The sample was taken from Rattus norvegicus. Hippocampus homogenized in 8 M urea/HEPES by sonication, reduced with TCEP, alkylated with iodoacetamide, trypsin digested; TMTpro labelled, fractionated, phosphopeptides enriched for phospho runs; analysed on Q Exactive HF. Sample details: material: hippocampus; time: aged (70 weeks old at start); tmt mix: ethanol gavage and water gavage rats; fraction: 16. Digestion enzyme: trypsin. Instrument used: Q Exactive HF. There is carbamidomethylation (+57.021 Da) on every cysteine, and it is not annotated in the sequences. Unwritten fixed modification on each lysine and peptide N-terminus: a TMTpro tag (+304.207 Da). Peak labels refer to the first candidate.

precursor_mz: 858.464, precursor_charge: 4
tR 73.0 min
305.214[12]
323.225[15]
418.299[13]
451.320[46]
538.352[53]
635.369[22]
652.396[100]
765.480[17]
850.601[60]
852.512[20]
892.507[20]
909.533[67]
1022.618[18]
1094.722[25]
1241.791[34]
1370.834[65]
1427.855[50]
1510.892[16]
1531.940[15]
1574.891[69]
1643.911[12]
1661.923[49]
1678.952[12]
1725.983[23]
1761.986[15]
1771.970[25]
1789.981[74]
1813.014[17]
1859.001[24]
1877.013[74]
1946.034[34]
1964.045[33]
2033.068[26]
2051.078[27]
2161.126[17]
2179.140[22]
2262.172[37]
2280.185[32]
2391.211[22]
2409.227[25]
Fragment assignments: 451.320: y1 +K; 538.352: y2 +S; 652.396: y3 +N; 765.480: y4 +L; 852.512: y5 +S; 909.533: y6 +G; 1022.618: y7 +I; 418.299: b1 +L; 850.601: b2 +K; 1094.722: b4 +PF; 1241.791: b5 +F; 1370.834: b6 +E; 1427.855: b7 +G; 1574.891: b8 +M[Oxidation]; 1661.923: b9 +S; 1789.981: b10 +Q; 1877.013: b11 +S; 1964.045: b12 +S; 2051.078: b13 +S; 2179.140: b14 +Q; 2280.185: b15 +T; 2409.227: b16 +E; 635.369: y3-NH3; 892.507: y6-NH3; 1510.892: b8-CH4SO; 1643.911: b9-H2O; 1725.983: b10-CH4SO; 1771.970: b10-H2O; 1813.014: b11-CH4SO; 1859.001: b11-H2O; 1946.034: b12-H2O; 2033.068: b13-H2O; 2161.126: b14-H2O; 2262.172: b15-H2O; 2391.211: b16-H2O; 1761.986: a10; 305.214: intact tag
First choice: LKPFFEGM[Oxidation]SQSSSQTEIGSLNSK (near certain, 99%)
Molecular formula: C132[13C]21H247N31[15N]6O48S | Monoisotopic mass: 3429.8272 Da | Share of listed intensity explained: 97% | Cleavages seen: 21 of 22 | Observed mass: 3429.827 Da